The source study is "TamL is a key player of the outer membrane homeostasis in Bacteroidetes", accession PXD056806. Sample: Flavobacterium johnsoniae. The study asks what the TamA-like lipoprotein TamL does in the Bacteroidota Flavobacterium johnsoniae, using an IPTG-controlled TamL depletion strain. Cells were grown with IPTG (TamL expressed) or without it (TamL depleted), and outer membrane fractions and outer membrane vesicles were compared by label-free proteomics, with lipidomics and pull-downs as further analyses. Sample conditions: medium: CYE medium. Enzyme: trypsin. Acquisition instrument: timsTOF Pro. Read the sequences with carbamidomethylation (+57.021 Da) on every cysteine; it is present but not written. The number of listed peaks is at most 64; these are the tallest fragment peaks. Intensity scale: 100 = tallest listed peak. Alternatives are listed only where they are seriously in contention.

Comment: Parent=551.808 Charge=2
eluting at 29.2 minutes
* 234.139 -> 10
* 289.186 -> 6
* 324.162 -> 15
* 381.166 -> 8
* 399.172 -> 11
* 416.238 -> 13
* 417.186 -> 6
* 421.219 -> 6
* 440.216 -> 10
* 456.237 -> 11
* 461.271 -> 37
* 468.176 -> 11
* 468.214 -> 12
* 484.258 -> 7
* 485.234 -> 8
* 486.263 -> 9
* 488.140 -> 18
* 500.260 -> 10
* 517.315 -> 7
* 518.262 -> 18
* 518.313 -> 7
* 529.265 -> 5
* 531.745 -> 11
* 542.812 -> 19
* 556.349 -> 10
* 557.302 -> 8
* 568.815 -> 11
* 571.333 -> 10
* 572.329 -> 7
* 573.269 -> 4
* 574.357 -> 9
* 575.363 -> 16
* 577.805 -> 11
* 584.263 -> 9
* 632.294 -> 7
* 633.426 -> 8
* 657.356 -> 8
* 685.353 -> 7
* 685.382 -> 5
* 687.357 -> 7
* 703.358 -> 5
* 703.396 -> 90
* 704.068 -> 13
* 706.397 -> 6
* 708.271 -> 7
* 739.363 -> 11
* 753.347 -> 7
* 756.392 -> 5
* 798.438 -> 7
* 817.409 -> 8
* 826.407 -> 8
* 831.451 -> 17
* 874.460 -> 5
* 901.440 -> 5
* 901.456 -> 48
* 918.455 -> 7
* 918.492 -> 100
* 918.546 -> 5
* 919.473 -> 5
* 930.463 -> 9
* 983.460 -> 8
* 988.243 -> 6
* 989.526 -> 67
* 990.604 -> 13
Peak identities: y4 at 461.271, y5 +L at 574.357, y6 +E at 703.396, y7 +Q at 831.451, y7^2 at 416.238, y8 +S at 918.492, y9 +A at 989.526, b5 at 529.265, b7 +LN at 756.392, y5-18 at 556.349, y6-18 at 685.382, y8-17 at 901.456, y9-18^2 at 486.263, b7-17 at 739.363, precursor-18^2 at 542.812, int QELN at 485.234
Peptide call: IASQELNISK 99%
Mods: none
Monoisotopic mass: 1101.6030 Da
Intensity explained: 52%
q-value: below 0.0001
Protein match: Outer membrane protein TolC (SAMN05444388_101593, A0A1M5GWK1)
Residues: 274-283
Observed mass: 1101.601 Da